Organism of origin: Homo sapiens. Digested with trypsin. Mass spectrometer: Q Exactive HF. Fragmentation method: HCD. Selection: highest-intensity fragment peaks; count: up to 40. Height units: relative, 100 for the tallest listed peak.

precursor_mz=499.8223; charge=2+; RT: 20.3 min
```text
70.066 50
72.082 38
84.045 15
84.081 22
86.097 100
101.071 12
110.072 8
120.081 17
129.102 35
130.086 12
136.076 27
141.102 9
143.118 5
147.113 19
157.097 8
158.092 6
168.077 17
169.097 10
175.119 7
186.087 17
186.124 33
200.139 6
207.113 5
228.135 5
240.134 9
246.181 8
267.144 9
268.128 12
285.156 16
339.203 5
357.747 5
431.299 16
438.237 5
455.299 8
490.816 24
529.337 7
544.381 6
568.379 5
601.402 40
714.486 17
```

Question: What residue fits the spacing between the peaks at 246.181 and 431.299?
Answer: The residue mass of lysine (K) with carbamidomethylation is 185.116, which matches the gap of 185.118.

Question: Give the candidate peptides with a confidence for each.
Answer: QGVLGIK[Carbamidomethyl]VK
Confidence in the match: high, 90%

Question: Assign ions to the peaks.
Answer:
147.11  y1+
246.18  y2+
431.30  y3+
544.38  y4+
601.40  y5+
714.49  y6+
357.75  y6++
186.09  b2+
285.16  b3+
129.10  y1-H2O+
130.09  y1-NH3+
168.08  b2-H2O+
267.14  b3-H2O+
268.13  b3-NH3+
438.24  b5-NH3+
101.07  a1+
158.09  a2+
490.82  parent-H2O++
157.10  internal-GV
455.30  internal-GIK[Carbamidomethyl]V
72.08  Imm-V
84.05  Imm-Q-NH3
84.08  Imm-K-NH3
86.10  Imm-L/I

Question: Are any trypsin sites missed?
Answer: Missed sites: 0.

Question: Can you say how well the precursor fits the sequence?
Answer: Error in ppm: +1.6 (calculated m/z 499.8215).

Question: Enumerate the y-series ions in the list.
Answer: y1, y2, y3, y4, y5 and y6.